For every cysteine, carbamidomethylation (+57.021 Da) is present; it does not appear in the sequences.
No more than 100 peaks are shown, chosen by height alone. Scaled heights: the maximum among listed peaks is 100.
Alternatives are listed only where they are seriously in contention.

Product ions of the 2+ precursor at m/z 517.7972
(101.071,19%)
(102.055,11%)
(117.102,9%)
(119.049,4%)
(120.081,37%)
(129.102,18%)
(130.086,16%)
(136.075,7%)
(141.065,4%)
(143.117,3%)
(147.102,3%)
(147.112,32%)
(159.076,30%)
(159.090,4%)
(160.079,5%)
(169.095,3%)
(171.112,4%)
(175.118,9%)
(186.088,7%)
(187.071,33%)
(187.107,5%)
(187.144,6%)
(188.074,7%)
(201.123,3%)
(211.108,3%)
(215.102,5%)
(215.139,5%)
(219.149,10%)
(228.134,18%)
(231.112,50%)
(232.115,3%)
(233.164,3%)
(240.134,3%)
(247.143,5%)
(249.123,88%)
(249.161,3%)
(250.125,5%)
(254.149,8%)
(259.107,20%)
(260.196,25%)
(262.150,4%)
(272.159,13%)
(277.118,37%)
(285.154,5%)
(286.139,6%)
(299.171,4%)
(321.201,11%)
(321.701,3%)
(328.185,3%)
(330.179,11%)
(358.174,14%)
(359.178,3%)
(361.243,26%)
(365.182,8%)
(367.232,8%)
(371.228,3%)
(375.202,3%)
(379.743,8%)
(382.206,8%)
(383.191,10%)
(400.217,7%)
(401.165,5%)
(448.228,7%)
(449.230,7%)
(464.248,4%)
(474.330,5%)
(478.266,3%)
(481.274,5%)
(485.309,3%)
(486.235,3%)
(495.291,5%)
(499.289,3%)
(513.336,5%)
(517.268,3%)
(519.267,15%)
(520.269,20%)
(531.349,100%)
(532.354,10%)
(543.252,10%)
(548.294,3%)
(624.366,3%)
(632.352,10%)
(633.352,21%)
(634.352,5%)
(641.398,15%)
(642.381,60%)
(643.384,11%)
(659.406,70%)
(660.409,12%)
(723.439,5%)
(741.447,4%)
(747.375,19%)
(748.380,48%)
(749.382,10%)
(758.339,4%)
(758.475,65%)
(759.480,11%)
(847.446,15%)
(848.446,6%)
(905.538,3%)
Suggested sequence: EFVQGLTIK
Confidence in the match: 0.99
Other candidates: n/a
Modified residues: none
Formula: C48H79N11O14
Precursor mass error: -0.9 ppm
Taxon: Marchantia polymorpha
Order taken from the database: none
Explained peaks:
ion	m/z
y5+	531.349
a2+	249.123
y6+	659.406
y7+	758.475
y6-NH3+	642.381
b2+	277.118
immonium F	120.081
y1+	147.112
y3+	361.243
y2+	260.196
b2-H2O+	259.107
immonium Q	101.071
y1-H2O+	129.102
int(VQ)	228.134
y1-NH3+	130.086
y6-H2O+	641.398
b3-H2O+	358.174
int(GLT)	272.159
y6+ 13C	660.409
y6-H2O++	321.201
y7+ 13C	759.480
y6-NH3+ 13C	643.384
a1+	102.055
y5+ 13C	532.354
b5-H2O+	543.252
int(FV-CO)	219.149
int(GLT-H2O)	254.149
y7++	379.743
int(QG)	186.088
int(QGLT)	400.217
int(LT-CO)	187.144
int(LT)	215.139
y5-H2O+	513.336
y4+	474.330
int(VQG)	285.154
a2+ 13C	250.125
int(FV)	247.143
int(GL)	171.112
int(QGL)	299.171
y7-NH3+	741.447
b4-H2O+	486.235
y7-NH3++	371.228
y6-H2O++ 13C	321.701
int(GL-CO)	143.117
y8+	905.538
int(FVQ)	375.202
b3-H2O+ 13C	359.178
Likely co-fragmented peptide: DAVDLAWSR (2+, m/z 516.76): y1+ 175.118, b2+ 187.071, y2+ 262.150, b3+ 286.139, b4+ 401.165, y3+ 448.228, y4+ 519.267, y5+ 632.352, y6+ 747.375

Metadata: The sample was taken from Marchantia polymorpha. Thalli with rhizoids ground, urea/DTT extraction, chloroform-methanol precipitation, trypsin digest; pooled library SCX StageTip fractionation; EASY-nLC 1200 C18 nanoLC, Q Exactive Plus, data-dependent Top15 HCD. The peptides come from proteins digested with trypsin. Instrument: Q Exactive Plus; fragmentation: HCD.